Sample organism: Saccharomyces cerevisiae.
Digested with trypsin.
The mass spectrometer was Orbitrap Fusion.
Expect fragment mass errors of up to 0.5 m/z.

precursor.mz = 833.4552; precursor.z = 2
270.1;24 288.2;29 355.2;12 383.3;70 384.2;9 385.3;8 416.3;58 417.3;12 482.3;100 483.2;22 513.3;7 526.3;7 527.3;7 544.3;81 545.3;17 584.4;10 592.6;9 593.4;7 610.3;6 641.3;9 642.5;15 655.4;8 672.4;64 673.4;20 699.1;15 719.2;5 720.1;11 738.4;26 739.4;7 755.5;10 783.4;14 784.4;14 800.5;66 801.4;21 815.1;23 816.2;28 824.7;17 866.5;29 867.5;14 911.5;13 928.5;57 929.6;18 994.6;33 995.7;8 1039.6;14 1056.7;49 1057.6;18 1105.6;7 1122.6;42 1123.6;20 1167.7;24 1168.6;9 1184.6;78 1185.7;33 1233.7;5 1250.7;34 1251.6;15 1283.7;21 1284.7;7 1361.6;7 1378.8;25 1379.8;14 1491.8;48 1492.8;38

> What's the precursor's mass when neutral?
(m/z − 1.00728) × 2 = 1664.896 Da.

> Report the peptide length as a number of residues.
13 residues.

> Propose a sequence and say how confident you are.
[+27.9949]-QLLVQQQQQQQLR
Estimated probability: 90%
Other contenders: -

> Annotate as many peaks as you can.
482.3 b4
544.3 y4
1184.6 y9
383.3 b3
800.5 y6
672.4 y5
416.3 y3
928.5 y7
1056.7 y8
1491.8 b12
1122.6 b9
1492.8 b12 13C
1250.7 b10
994.6 b8
1185.7 y9 13C
288.2 y2
866.5 b7
738.4 b6
1378.8 b11
270.1 b2
1167.7 y9-NH3
483.2 b4 13C
1283.7 y10
801.4 y6 13C
1123.6 b9 13C
673.4 y5 13C
1057.6 y8 13C
929.6 y7 13C
545.3 y4 13C
824.7 prec-H2O^2
1251.6 b10 13C
699.1 y11^2
642.5 y10^2
783.4 y6-NH3
1039.6 y8-NH3
867.5 b7 13C
911.5 y7-NH3
355.2 a3
417.3 y3 13C
755.5 y12^2
1168.6 y9-NH3 13C
384.2 b3 13C
655.4 y5-NH3
995.7 b8 13C
593.4 b5-NH3
739.4 b6 13C
1361.6 b11-NH3
527.3 y4-NH3
526.3 y4-H2O
1105.6 b9-NH3
1284.7 y10 13C
610.3 b5
1233.7 b10-NH3

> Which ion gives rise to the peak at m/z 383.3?
The peak at m/z 383.3 is b3: the first 3 residues (QLL), charge 1+.